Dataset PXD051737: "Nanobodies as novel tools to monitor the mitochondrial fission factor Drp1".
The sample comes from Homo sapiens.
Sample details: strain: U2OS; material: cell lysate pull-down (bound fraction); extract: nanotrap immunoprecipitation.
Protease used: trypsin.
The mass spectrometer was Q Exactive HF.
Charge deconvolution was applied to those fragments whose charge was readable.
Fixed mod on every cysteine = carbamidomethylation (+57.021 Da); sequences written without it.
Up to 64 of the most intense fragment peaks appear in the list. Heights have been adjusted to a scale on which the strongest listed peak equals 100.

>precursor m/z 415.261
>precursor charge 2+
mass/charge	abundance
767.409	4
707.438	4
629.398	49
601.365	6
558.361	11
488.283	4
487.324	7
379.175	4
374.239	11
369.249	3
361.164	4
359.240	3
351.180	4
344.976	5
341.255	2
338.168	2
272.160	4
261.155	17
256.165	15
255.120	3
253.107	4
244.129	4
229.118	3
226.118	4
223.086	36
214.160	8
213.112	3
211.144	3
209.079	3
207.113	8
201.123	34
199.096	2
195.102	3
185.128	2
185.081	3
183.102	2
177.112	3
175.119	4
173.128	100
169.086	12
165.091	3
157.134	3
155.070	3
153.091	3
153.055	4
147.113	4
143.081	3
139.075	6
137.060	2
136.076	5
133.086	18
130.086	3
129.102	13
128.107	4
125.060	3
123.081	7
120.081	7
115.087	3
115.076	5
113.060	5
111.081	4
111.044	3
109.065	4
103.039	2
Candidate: SLAALLNK, probability 99%
Mods: none
Elemental formula: C37H68N10O11
Share of listed intensity explained: 55%
Backbone bonds with an ion: 6 of 7
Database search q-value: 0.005
Organism: Homo sapiens
Measured neutral mass: 828.507 Da
Peptide ends: one end was not made by the enzyme
Stretches of unproven order: S1-L2
Assigned peaks: 147.113: y1, 261.155: y2, 374.239: y3, 487.324: y4, 558.361: y5, 629.398: y6, 201.123: b2, 272.160: b3, 129.102: y1-H2O, 130.086: y1-NH3, 244.129: y2-NH3, 173.128: a2, 115.087: internal AA-CO, 143.081: internal AA, 157.134: internal LA-CO, 185.128: internal LA, 256.165: internal LAA, 369.249: internal LAAL